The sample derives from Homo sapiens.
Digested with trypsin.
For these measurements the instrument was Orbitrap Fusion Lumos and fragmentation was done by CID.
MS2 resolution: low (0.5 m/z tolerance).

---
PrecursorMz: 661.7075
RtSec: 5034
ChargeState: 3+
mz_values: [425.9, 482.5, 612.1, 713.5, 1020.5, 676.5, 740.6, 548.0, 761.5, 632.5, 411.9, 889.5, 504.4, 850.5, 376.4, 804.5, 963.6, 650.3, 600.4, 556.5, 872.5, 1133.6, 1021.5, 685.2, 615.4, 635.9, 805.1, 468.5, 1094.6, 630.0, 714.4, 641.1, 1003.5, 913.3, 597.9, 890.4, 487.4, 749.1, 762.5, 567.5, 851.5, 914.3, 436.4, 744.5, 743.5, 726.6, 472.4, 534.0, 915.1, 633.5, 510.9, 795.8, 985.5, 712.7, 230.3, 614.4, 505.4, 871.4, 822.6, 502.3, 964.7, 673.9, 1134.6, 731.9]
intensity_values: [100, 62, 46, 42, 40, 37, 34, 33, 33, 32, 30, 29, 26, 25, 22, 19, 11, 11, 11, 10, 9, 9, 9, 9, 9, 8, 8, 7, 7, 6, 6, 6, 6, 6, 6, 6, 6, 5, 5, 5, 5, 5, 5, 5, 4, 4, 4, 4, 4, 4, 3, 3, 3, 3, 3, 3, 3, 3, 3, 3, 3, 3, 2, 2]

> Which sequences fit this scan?
(+229.16)-LEQLHIMQEQQK(+229.16)
Assignment confidence: 0.99
Competing matches: nothing close

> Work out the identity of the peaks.
b5++ at 425.9, b6++ at 482.5, b8++ at 612.1, b4+ at 713.5, y6+ at 1020.5, b9++ at 676.5, b10++ at 740.6, b7++ at 548.0, y4+ at 761.5, y3+ at 632.5, y5+ at 889.5, y2+ at 504.4, b5+ at 850.5, y1+ at 376.4, b11++ at 804.5, b6+ at 963.6, b3+ at 600.4, y5-NH3+ at 872.5, y7+ at 1133.6, y6+ M+1 at 1021.5, y3-NH3+ at 615.4, y8++ at 635.9, b7+ at 1094.6, b4+ M+1 at 714.4, y6-NH3+ at 1003.5, y5+ M+1 at 890.4, y2-NH3+ at 487.4, y4+ M+1 at 762.5, y7++ at 567.5, b5+ M+1 at 851.5, y4-NH3+ at 744.5, y4-H2O+ at 743.5, b2+ at 472.4, y3+ M+1 at 633.5, y6++ at 510.9, y2+ M+1 at 505.4, a5+ at 822.6, b6+ M+1 at 964.7, y7+ M+1 at 1134.6

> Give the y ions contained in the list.
y1, y2, y3, y4, y5, y6, y7 and y8.

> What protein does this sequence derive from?
SCY1-like protein 2 (SCYL2, Q6P3W7), residues 610 to 621.